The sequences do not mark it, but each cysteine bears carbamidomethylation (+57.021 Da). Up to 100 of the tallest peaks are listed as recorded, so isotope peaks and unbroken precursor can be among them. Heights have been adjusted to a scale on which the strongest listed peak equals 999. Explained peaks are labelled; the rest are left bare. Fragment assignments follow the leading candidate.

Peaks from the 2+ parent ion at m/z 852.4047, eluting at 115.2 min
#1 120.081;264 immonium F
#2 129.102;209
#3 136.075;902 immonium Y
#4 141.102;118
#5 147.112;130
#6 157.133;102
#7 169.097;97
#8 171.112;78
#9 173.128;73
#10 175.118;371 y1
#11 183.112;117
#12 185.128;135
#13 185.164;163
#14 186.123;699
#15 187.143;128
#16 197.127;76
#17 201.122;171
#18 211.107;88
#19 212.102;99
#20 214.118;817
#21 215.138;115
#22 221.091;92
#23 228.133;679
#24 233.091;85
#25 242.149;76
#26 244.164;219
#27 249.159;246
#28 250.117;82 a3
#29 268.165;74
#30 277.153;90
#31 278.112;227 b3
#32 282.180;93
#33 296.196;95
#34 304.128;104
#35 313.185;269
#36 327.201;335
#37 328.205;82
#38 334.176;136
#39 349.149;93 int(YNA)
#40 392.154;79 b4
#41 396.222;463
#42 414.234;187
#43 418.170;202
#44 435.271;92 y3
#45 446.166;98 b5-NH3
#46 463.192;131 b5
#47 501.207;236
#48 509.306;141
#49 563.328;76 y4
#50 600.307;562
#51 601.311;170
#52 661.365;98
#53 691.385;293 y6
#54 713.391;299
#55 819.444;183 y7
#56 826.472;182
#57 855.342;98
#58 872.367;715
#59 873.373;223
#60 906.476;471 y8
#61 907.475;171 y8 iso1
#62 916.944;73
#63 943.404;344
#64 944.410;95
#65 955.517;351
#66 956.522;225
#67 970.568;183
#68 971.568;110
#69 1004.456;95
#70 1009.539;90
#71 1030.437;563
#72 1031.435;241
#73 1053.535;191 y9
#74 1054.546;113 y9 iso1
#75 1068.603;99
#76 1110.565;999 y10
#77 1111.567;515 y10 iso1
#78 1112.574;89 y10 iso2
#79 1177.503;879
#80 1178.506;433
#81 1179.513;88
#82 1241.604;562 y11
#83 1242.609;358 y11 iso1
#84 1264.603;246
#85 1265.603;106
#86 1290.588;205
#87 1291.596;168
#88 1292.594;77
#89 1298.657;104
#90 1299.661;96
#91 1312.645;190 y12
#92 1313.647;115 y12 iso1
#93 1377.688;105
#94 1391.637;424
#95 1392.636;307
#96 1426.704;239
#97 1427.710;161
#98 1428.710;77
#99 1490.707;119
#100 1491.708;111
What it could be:
  GGYNAMGFSQGAQFLR | very strong
Modifications: none
Chemical formula: C75H110N22O22S
Calculated mass: 1702.7886 Da
Bond coverage: 11 of 15
Protein match: Palmitoyl-protein thioesterase 1 (PPT1, A0A671U3Z8)
Residues: 131-146
Taxon: Sparus aurata
Measured neutral mass: 1702.795 Da
Order not fixed by the main ion series: G1-Y3, G11-A12, F14-L15
Likely co-fragmented peptide: IYGADDIELLPEAQR (2+, m/z 851.93): b2 277.153, b3 334.176, y5 600.307, y6 713.391, y7 826.472, y8 955.517, y9 1068.603, y11 1298.657, y13 1426.704

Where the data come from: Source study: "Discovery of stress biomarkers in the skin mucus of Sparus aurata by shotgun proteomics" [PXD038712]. In terms of species, the sample is from Sparus aurata. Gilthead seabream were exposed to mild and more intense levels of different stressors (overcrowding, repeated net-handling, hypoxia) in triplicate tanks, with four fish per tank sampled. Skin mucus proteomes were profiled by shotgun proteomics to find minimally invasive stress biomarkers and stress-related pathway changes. Conditions of this sample: material: skin mucus; treatment: repeated net-handling. Protein cleavage by trypsin. The mass spectrometer used for acquisition was Q Exactive.